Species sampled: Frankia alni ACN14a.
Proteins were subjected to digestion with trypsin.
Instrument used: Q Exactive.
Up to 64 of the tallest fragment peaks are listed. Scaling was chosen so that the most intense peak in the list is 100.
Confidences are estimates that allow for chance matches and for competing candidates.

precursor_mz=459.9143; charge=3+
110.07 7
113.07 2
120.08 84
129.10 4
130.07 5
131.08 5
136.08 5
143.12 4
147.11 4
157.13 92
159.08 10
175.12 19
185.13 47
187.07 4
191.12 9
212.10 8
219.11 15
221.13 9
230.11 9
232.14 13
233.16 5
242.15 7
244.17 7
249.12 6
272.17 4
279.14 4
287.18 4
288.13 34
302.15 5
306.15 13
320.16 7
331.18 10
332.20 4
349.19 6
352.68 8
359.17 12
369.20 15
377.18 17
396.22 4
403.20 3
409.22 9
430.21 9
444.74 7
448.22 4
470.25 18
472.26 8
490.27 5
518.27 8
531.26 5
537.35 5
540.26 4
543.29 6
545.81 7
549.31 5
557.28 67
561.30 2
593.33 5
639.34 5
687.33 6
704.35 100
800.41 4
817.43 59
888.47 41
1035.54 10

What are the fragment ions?
y1+ at 175.12; y2+ at 232.14; y3+ at 369.20; y4+ at 470.25; y5+ at 557.28; y5++ at 279.14; y6+ at 704.35; y6++ at 352.68; y7+ at 817.43; y7++ at 409.22; y8+ at 888.47; y8++ at 444.74; y9+ at 1035.54; y9++ at 518.27; b2+ at 185.13; b3+ at 242.15; b5+ at 490.27; b6+ at 561.30; y5-NH3+ at 540.26; y7-NH3+ at 800.41; b5-H2O+ at 472.26; b6-H2O+ at 543.29; a2+ at 157.13; int(GT-CO) at 131.08; int(GT) at 159.08; int(FA-CO) at 191.12; int(AGT-H2O) at 212.10; int(FA) at 219.11; int(TF-CO) at 221.13; int(AGT) at 230.11; int(TF) at 249.12; int(GTF-H2O) at 288.13; int(TFA-H2O) at 302.15; int(GTF) at 306.15; int(TFA) at 320.16; int(FAL) at 332.20; int(AGTF) at 377.18; immonium H at 110.07; immonium F at 120.08

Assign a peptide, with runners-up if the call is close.
LAGTFALFSTHGR
Estimated confidence: 99%
Alternatives: none in contention